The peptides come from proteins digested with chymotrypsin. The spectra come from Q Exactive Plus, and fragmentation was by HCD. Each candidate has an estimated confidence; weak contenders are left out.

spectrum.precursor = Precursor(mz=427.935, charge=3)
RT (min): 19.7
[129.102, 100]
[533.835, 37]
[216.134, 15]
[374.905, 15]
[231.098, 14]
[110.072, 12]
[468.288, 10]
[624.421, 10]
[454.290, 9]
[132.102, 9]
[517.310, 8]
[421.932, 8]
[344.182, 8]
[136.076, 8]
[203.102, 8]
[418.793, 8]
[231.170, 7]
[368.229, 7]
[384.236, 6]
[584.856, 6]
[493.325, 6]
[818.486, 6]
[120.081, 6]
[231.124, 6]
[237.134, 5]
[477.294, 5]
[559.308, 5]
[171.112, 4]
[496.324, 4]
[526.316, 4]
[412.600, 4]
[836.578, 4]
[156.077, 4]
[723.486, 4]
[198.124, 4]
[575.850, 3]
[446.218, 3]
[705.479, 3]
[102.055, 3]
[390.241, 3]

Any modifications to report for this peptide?
No modification to report.

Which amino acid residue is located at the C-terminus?
Leucine or isoleucine (L/I)

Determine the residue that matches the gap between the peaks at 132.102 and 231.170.
The spacing of 99.068 matches valine (V), whose residue mass is 99.068.

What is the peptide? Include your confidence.
SKTELVKKHVL
ID confidence: 0.99

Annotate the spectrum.
imm(E) at 102.055 | imm(H) at 110.072 | y1 at 132.102 | b2-H2O at 198.124 | b2 at 216.134 | y2 at 231.170 | TEL internal at 344.182 | y3 at 368.229 | y7++ at 418.793 | p-H2O+++ at 421.932 | VKKH internal at 493.325 | y4 at 496.324 | b9-H2O++ at 517.310 | b9++ at 526.316 | y9++ at 533.835 | b5 at 559.308 | b10++ at 575.850 | y5 at 624.421 | y6 at 723.486 | y7 at 836.578